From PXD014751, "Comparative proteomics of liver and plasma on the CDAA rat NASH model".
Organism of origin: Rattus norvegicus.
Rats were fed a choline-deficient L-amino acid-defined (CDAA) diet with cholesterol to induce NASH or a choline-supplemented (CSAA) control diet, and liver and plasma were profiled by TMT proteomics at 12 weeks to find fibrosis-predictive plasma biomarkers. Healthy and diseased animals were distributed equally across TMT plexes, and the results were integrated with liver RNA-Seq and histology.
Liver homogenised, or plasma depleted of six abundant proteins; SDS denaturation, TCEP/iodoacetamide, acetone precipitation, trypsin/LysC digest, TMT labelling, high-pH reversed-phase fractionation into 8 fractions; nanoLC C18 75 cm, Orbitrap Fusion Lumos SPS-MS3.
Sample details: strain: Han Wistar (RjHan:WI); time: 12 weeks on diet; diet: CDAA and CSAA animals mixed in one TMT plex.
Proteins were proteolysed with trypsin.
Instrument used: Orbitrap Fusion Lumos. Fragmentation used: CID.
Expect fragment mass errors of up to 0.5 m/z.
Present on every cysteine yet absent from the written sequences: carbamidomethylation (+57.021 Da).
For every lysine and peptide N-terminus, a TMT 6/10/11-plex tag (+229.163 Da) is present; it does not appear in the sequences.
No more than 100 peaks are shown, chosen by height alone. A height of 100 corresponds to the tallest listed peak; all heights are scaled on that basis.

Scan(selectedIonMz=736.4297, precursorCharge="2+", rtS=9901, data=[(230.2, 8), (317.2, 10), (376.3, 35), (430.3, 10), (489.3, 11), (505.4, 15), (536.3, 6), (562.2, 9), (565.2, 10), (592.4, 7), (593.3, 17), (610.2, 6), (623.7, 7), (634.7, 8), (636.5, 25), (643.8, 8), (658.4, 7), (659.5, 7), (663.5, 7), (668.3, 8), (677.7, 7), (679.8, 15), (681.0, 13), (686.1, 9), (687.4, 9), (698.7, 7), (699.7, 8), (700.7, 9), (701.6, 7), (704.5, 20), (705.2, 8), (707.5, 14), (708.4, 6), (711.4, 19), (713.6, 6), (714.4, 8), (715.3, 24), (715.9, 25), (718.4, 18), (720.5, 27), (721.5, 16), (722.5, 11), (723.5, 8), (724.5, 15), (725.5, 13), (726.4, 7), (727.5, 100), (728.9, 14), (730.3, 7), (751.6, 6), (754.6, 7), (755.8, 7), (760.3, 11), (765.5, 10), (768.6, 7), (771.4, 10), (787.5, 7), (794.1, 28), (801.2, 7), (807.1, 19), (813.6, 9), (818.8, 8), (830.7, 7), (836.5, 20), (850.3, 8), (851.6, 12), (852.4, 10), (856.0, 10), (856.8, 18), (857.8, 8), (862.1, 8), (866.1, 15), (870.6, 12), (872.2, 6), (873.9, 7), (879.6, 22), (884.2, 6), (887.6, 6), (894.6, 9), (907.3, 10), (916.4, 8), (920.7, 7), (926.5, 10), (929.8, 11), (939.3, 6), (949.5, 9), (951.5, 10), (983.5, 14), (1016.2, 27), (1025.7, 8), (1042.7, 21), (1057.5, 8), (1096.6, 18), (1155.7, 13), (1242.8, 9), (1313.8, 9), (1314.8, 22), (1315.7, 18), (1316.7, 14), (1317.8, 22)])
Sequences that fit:
* SIYNEFLK (almost certain, 99%)
Molecular formula: C64[13C]8H112N12[15N]2O18 | Theoretical neutral mass: 1470.8488 Da | Error: -2.7 ppm | Matched intensity: 27% | Cleavages seen: 7 of 7 | Neutral mass: 1470.845 Da | Residues whose order the peaks leave open: none
Fragment annotation: 317.2 b1+ | 376.3 y1+ | 430.3 b2+ | 489.3 y2+ | 593.3 b3+ | 636.5 y3+ | 707.5 b4+ | 708.4 b4+ isotope | 727.5 parent-H2O++ | 765.5 y4+ | 836.5 b5+ | 879.6 y5+ | 983.5 b6+ | 1042.7 y6+ | 1096.6 b7+ | 1155.7 y7+